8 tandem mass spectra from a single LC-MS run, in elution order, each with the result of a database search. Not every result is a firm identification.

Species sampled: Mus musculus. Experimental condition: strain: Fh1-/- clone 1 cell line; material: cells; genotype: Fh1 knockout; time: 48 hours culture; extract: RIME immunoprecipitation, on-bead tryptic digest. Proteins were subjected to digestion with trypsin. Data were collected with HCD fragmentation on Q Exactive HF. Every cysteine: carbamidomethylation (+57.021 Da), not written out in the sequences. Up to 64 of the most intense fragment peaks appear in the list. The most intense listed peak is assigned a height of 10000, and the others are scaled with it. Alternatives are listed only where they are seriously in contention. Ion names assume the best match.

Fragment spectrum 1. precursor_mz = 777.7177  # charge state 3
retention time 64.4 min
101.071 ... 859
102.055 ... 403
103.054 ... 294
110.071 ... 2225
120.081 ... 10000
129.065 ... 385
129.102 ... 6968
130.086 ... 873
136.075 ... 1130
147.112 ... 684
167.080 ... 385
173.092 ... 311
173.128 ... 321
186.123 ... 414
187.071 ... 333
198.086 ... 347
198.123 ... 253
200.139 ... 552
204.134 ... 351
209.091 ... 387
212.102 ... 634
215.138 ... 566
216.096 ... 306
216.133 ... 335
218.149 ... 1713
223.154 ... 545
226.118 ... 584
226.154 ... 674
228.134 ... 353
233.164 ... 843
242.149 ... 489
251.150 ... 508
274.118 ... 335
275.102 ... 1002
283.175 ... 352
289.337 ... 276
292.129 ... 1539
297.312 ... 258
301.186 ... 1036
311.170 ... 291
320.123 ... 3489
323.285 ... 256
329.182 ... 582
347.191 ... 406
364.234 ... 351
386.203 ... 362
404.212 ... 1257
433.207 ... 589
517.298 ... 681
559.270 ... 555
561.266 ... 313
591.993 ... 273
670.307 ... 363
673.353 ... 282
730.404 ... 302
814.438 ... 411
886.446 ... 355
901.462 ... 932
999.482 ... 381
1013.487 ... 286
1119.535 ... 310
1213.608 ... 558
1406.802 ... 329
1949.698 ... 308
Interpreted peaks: imm. F = 120.081, y1-H2O = 129.102, y2 = 218.149, y4 = 404.212, y9 = 901.462, y1-NH3 = 130.086, imm. Q = 101.071, y1 = 147.112, y5 = 517.298, y3-H2O = 329.182, y12 = 1213.608, y2-H2O = 200.139, y8 = 814.438, y3 = 347.191, imm. E = 102.055, y4-H2O = 386.203, y17++ = 886.446
Proposed sequence: NGFIQSLKDDPSQSTN[-17.0265]VLGEAK (prob. 30%) / anything else (prob. 70%)
Measured neutral mass: 2330.131 Da

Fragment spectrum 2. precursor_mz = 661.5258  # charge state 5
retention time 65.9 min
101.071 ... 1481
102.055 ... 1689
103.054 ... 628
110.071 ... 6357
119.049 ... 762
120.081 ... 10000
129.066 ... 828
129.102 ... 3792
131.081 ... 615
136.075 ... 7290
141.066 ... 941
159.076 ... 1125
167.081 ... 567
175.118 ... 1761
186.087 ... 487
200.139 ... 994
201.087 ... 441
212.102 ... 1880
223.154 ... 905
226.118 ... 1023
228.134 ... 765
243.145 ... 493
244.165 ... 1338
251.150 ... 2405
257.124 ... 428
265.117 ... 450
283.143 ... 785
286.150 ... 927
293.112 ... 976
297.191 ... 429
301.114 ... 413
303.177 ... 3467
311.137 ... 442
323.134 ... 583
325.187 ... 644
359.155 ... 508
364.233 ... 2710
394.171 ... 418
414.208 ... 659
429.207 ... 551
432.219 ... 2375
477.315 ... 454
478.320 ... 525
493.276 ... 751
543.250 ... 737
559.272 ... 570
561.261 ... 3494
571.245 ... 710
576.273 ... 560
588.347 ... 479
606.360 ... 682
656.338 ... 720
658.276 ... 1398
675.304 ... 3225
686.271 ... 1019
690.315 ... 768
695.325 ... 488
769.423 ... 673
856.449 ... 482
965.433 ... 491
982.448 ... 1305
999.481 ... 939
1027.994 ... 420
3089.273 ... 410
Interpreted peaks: imm. F = 120.081, imm. Y = 136.075, imm. H = 110.071, y4 = 561.261, y2 = 303.177, y5 = 675.304, internal ILH = 364.233, internal LH = 251.150, y3 = 432.219, internal PN = 212.102, y1 = 175.118, imm. E = 102.055, imm. Q = 101.071, y5-NH3 = 658.276, y8-NH3 = 982.448, a2 = 159.076, internal NL-CO = 200.139, internal YE = 293.112, y8 = 999.481, y2-NH3 = 286.150, internal LH-CO = 223.154, internal FY-CO = 283.143, b6 = 690.315, internal NL = 228.134, internal EILH = 493.276, y4-H2O = 543.250, y3-H2O = 414.208, internal LPN = 325.187, b5 = 576.273, b4 = 429.207, internal NK = 243.145, b12++ = 695.325, internal ILHL = 477.315, internal YE-CO = 265.117, internal FY = 311.137, internal QQ = 257.124, b17++ = 1027.994, b3 = 301.114
Proposed sequence: ADNKFNKEQQN[+0.9840]AFYEILHLPNLNEEQR (prob. 65%) / ADNKFNKEQQ[+0.9840]NAFYEILHLPNLNEEQR (prob. 10%) / ADNKFNKEQ[+0.9840]QNAFYEILHLPNLNEEQR (prob. 10%) / anything else (prob. 15%)
Protein's organism: Staphylococcus aureus | Measured neutral mass: 3302.593 Da

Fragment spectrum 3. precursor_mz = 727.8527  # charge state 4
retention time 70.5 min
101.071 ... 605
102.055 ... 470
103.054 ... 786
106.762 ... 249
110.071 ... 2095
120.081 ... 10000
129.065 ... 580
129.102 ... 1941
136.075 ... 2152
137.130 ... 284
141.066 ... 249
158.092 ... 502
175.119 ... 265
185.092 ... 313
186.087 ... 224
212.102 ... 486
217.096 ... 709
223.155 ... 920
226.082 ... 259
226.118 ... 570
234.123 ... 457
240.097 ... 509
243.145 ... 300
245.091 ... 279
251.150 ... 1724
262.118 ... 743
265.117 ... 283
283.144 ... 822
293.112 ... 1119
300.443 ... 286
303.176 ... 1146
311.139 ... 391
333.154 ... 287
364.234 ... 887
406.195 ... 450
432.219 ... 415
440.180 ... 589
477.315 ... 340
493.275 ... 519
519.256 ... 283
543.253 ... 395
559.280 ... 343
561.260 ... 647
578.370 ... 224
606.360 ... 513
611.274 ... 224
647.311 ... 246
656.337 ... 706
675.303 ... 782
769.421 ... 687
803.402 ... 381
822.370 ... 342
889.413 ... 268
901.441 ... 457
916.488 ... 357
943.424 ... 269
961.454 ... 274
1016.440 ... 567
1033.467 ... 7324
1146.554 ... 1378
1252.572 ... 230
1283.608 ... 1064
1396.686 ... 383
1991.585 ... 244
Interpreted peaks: imm. F = 120.081, y8 = 1033.467, imm. Y = 136.075, imm. H = 110.071, internal LH = 251.150, y9 = 1146.554, y2 = 303.176, internal YE = 293.112, y10 = 1283.608, internal LH-CO = 223.155, internal ILH = 364.234, internal FY-CO = 283.144, y5 = 675.303, b2 = 262.118, y4 = 561.260, imm. Q = 101.071, internal FYE = 440.180, y8-NH3 = 1016.440, internal EILH = 493.275, y1-NH3 = 158.092, internal PN = 212.102, imm. E = 102.055, a2 = 234.123, y14++ = 901.441, internal YEI = 406.195, y3 = 432.219, y4-H2O = 543.253, internal FY = 311.139, y11 = 1396.686, y6 = 822.370, internal ILHL = 477.315, internal NK = 243.145, internal NAF = 333.154, internal YE-CO = 265.117, b4 = 519.256, b2-NH3 = 245.091, b8-NH3 = 943.424, b7 = 889.413, y1 = 175.119, b5 = 647.311, b10-H2O = 1252.572, internal NA = 186.087
Proposed sequence: FNKEQQNAFYEILHLPNFNEEQR (prob. 75%) / anything else (prob. 25%)
Measured neutral mass: 2907.382 Da

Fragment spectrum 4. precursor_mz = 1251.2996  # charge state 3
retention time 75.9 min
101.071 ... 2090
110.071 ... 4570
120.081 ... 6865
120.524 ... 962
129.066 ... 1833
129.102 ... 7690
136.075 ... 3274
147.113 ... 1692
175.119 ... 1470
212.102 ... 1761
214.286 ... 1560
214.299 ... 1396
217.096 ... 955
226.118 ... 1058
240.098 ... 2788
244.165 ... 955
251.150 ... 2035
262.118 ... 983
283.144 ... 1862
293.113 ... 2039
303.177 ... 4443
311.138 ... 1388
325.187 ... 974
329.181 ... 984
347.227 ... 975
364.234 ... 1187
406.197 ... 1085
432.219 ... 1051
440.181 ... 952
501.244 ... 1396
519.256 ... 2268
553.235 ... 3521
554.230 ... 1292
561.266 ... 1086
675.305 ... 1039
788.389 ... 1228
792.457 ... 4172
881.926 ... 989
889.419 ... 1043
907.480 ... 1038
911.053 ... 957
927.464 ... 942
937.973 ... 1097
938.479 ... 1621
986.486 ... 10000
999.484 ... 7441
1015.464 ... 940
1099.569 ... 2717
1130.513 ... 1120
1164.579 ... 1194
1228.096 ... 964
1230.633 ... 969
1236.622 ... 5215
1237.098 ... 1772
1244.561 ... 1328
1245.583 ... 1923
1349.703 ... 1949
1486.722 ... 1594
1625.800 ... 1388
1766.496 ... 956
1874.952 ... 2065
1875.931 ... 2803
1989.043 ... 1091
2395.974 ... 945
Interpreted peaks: y1-H2O = 129.102, imm. F = 120.081, imm. H = 110.071, y7 = 792.457, imm. Y = 136.075, b15 = 1875.931, b4 = 519.256, imm. Q = 101.071, y16 = 1874.952, y1 = 147.113, b15++ = 938.479, b4-H2O = 501.244, b13 = 1625.800, internal ILH = 364.234, y16++ = 937.973, internal YEI = 406.197, b7 = 889.419, y8 = 907.480, b14++ = 881.926, internal NLT = 329.181, b2 = 262.118, y3 = 347.227, internal LPN = 325.187, internal FYE = 440.181
Proposed sequence: FNKEQQNAFYEILHLPNLTEEQRN[+0.9840]GFIQSLK picked at isotope +2 (prob. 85%) / anything else (prob. 15%)
Modified residues: deamidation on N24 | Cleavages seen: 10 of 30 | Protein's organism: Staphylococcus aureus | Measured neutral mass: 3750.877 Da (M+2 peak)

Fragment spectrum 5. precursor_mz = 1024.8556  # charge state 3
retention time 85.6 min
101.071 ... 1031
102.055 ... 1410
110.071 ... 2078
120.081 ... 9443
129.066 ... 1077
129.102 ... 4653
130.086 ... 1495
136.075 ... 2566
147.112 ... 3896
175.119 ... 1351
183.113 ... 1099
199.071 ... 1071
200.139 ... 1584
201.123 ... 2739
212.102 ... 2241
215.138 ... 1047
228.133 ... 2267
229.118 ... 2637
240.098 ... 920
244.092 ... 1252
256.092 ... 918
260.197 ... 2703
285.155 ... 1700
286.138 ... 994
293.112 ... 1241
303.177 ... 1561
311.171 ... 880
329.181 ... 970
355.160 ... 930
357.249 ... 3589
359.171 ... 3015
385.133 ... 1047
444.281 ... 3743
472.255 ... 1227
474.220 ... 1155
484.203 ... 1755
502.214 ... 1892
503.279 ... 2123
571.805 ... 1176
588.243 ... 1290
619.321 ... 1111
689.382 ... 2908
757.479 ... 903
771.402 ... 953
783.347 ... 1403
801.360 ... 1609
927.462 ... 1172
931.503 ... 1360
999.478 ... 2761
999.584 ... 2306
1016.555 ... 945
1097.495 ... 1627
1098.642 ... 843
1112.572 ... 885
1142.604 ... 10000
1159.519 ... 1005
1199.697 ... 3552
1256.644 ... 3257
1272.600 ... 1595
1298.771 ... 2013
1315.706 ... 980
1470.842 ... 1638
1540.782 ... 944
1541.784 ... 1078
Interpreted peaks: y9 = 1142.604, imm. F = 120.081, y1-H2O = 129.102, y1 = 147.112, y10 = 1256.644, internal PFN = 359.171, y6 = 689.382, a2 = 201.123, y2 = 260.197, b2 = 229.118, internal NL = 228.133, internal NP = 212.102, y4 = 503.279, b5 = 502.214, b5-H2O = 484.203, internal IGN = 285.155, b8 = 801.360, b12 = 1272.600, internal NL-CO = 200.139, y1-NH3 = 130.086, imm. E = 102.055, b8-H2O = 783.347, y7 = 931.503, internal NE = 244.092, internal PFNL = 472.255, y9++ = 571.805, a5 = 474.220, internal PFNLF = 619.321, y13 13C = 1541.784, b11 = 1159.519, b3 = 286.138, y13 = 1540.782, b4-H2O = 355.160
Proposed sequence: VEGSEPTTPFNLFIGNLNPNK[+114.0317]SVNELK (prob. 90%)
Modified residues: glutarylation on K21 | Precursor error: -0.1 ppm | Cleavages seen: 14 of 26 | Protein's organism: Mus musculus | Measured neutral mass: 3071.545 Da

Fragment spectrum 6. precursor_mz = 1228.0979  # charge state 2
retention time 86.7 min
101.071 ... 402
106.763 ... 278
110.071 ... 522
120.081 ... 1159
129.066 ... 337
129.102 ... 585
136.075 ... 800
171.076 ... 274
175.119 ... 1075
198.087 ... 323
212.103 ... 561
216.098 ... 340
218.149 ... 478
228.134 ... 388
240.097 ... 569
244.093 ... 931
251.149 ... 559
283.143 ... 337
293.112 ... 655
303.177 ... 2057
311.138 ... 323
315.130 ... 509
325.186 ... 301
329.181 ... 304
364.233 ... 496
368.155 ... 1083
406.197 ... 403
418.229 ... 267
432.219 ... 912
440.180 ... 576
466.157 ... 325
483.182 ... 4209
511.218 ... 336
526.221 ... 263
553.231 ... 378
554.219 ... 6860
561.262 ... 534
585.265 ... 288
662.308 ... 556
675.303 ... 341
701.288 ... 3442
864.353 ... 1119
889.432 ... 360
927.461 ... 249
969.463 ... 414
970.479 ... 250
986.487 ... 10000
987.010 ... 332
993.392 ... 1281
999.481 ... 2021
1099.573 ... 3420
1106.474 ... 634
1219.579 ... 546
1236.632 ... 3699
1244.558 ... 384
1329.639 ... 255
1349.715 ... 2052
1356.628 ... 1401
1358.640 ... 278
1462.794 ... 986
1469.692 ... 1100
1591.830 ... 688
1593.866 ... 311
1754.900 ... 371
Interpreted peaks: y8 = 986.487, b5 = 554.219, b4 = 483.182, y10 = 1236.632, b6 = 701.288, y9 = 1099.573, y2 = 303.177, y11 = 1349.715, b11 = 1356.628, b8 = 993.392, imm. F = 120.081, b7 = 864.353, b12 = 1469.692, b3-H2O = 368.155, y1 = 175.119, y12 = 1462.794, y3 = 432.219, imm. Y = 136.075, y13 = 1591.830, internal YE = 293.112, b9 = 1106.474, internal FYE = 440.180, b2-H2O = 240.097, internal PN = 212.103, internal LH = 251.149, y5 = 662.308, y4 = 561.262, imm. H = 110.071, internal ILH = 364.233, y8-NH3 = 969.463, internal YEI = 406.197, imm. Q = 101.071, internal NL = 228.134, y14 = 1754.900, y7 = 889.432, internal FY-CO = 283.143, internal AFYE = 511.218, y16++ = 987.010, b4-NH3 = 466.157, internal FY = 311.138, internal NLT = 329.181, internal LPN = 325.186, a5 = 526.221
Proposed sequence: EQQN[-17.0265]AFYEILHLPNLTEEQR (prob. 75%) / anything else (prob. 25%)
Measured neutral mass: 2454.181 Da

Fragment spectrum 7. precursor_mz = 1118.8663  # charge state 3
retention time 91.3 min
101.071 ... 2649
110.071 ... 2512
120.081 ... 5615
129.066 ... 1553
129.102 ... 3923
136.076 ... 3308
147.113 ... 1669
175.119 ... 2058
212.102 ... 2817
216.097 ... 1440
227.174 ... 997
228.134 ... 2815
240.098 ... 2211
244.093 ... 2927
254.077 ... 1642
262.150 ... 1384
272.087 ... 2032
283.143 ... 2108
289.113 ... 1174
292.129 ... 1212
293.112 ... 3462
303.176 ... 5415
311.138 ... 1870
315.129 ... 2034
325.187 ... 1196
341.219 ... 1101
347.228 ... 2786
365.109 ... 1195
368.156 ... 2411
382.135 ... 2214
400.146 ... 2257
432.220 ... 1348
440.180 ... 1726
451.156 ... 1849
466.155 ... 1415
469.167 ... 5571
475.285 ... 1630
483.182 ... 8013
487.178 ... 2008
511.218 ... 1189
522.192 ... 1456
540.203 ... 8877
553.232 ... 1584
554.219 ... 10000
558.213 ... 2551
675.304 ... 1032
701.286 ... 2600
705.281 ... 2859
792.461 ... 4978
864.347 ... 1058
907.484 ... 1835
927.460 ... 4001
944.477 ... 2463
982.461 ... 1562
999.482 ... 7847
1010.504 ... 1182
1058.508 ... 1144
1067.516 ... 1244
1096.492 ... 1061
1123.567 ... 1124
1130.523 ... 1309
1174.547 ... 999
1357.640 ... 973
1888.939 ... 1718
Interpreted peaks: b5-H2O = 540.203, imm. F = 120.081, b4-H2O = 469.167, y7 = 792.461, y1-H2O = 129.102, imm. Y = 136.076, a2 = 244.093, b6 = 705.281, y3 = 347.228, imm. Q = 101.071, b5 = 558.213, b3 = 400.146, b3-H2O = 382.135, b2 = 272.087, b4 = 487.178, internal FYE = 440.180, y1 = 147.113, b2-H2O = 254.077, y4 = 475.285, internal NGFI = 432.220, internal PNL = 325.187, internal AFYE = 511.218, internal ILN = 341.219
Proposed sequence: [+27.9949]-DQQSAFYEILNMPNLNEEQRNGFIQSLK (prob. 35%) / anything else (prob. 65%)
Measured neutral mass: 3353.577 Da

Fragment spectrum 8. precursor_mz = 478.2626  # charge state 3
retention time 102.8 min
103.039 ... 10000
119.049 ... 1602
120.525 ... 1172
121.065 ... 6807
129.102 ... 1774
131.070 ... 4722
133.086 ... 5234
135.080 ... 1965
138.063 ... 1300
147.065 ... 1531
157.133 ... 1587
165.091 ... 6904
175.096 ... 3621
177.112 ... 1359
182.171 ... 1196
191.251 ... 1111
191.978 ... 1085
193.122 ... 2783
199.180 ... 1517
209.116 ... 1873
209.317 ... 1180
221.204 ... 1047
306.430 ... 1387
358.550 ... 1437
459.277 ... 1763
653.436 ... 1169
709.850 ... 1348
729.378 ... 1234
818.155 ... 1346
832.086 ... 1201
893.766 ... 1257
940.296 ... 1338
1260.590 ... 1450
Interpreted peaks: -
Proposed sequence: no reliable match
Measured neutral mass: 1431.766 Da